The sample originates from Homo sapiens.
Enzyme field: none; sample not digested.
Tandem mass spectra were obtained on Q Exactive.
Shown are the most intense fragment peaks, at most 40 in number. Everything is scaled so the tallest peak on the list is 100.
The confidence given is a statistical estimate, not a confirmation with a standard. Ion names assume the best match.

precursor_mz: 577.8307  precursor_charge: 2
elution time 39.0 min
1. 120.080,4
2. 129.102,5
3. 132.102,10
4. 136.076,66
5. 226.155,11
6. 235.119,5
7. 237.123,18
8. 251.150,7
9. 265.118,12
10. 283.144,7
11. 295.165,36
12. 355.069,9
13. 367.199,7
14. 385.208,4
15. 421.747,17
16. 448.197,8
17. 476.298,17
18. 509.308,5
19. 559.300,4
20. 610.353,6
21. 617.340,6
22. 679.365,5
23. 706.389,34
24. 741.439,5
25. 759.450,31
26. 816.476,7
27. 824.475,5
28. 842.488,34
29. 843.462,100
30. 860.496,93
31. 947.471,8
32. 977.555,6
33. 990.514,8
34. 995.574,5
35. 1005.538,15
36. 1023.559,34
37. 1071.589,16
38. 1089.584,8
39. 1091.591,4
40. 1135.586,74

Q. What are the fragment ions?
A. [(132.102, "y1"), (295.165, "y2"), (679.365, "y6"), (226.155, "b2"), (476.298, "b4"), (759.450, "b7"), (860.496, "b8"), (1023.559, "b9"), (741.439, "b7-H2O"), (842.488, "b8-H2O"), (421.747, "b8-H2O^2"), (235.119, "internal PH"), (237.123, "internal TY-CO"), (251.150, "internal HL"), (265.118, "internal TY"), (385.208, "internal PSVT"), (136.076, "imm Y")]

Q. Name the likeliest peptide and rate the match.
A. KPHLPSVTYL
ID confidence: very high
Alternative assignments: none found

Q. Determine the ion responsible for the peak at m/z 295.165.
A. It is y2 at m/z 295.165: the last 2 residues (YL), charge 1+.